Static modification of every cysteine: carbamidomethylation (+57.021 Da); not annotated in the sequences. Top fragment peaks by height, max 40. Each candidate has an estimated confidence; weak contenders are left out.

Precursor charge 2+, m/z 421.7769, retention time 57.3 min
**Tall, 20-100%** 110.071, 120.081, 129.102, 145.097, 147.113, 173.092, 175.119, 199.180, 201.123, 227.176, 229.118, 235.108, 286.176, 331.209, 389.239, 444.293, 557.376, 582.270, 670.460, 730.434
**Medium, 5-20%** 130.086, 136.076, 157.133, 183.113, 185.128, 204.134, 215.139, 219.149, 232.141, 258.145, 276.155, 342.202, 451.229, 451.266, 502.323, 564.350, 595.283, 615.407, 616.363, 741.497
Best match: TALILVGR 99%
Modified residues: none
Elemental formula: C38H71N11O10
Monoisotopic mass: 841.5385 Da
Precursor error: +0.8 ppm
Matched intensity: 56%
Protein match: Precorrin-4 C(11)-methyltransferase (cobM, A0A857DLV1)
Organism: Dehalobacter restrictus
Precursor neutral mass: 841.539 Da
Assigned peaks: 175.119 y1+, 232.141 y2+, 331.209 y3+, 444.293 y4+, 557.376 y5+, 670.460 y6+, 741.497 y7+, 173.092 b2+, 286.176 b3+, 145.097 a2+, 157.133 int(AL-CO), 185.128 int(AL), 199.180 int(LI-CO), 227.176 int(LI)

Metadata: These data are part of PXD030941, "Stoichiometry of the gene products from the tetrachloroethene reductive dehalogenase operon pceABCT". Species: Dehalobacter restrictus. Proteins were cut into peptides with trypsin. These are HCD spectra acquired on Orbitrap Exploris 480.